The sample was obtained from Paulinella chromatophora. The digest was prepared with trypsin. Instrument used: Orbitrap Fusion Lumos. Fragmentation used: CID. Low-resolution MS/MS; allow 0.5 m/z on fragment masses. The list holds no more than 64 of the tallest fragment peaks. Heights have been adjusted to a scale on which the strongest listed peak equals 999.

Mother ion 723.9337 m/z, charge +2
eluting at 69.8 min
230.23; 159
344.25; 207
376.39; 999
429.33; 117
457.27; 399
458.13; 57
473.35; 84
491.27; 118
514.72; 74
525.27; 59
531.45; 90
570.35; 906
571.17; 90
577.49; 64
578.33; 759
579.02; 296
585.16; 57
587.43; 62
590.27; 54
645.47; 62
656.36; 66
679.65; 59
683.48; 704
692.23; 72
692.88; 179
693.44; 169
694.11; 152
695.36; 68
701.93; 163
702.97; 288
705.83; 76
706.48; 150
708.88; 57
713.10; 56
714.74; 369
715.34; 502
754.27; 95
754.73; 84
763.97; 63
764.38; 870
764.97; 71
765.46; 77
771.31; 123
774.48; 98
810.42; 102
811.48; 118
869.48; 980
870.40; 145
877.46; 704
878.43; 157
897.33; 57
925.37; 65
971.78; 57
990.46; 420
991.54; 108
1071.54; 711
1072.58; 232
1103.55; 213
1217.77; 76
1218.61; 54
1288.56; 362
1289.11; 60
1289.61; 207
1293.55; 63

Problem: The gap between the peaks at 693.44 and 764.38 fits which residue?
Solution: Gap 70.94: alanine (A), residue mass 71.04.

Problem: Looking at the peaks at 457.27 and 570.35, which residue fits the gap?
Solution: Observed 113.08, residue mass 113.08, matched to leucine or isoleucine (L/I).

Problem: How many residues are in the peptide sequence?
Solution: The peptide is 9 residues long.

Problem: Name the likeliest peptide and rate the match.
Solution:
1. (tmt)-NLLIADSDK(tmt) | 99%

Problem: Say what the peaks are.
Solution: y1 376.39, y2 491.27, y3 578.33, y4 693.44, y5 764.38, y6 877.46, y7 990.46, y8 1103.55, b1 344.25, b2 457.27, b3 570.35, b4 683.48, b6 869.48, b8 1071.54, y2-H2O 473.35, a2 429.33, parent-H2O++ 714.74, b2 isotope 458.13, b3 isotope 571.17, b6 isotope 870.40, y6 isotope 878.43, y7 isotope 991.54, b8 isotope 1072.58

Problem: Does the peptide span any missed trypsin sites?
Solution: Missed cleavages: none.